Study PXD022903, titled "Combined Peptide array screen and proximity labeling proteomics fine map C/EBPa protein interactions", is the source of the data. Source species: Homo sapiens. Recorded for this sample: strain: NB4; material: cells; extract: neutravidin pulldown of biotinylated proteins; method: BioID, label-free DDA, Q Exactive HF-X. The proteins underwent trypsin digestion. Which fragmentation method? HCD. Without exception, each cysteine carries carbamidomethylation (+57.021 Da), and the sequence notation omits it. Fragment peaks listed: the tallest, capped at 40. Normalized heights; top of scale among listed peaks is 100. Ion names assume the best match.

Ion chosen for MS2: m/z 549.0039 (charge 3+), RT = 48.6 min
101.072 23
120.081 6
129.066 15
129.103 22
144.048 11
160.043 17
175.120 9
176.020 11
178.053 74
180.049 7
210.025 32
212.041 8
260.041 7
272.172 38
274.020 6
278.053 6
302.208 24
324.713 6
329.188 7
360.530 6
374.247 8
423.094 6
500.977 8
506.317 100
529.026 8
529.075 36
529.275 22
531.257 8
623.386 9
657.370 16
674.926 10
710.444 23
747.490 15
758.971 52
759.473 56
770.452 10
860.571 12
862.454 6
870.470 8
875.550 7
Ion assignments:
m/z 175.120: y1
m/z 272.172: y2
m/z 529.275: y4
m/z 657.370: y5
m/z 329.188: y5²⁺
m/z 770.452: y6
m/z 674.926: y11²⁺
m/z 710.444: y12²⁺
m/z 758.971: y13²⁺
m/z 506.317: y13³⁺
m/z 129.066: b2
m/z 875.550: b9
m/z 101.072: a2
m/z 759.473: y13²⁺ 13C
Peptide matches:
1. GAPALRPLVIKQEPR: 99%
Modifications: none
Error: +3.9 ppm
Explained intensity: 51%
Protein match: CCAAT/enhancer-binding protein alpha (CEBPA, P49715)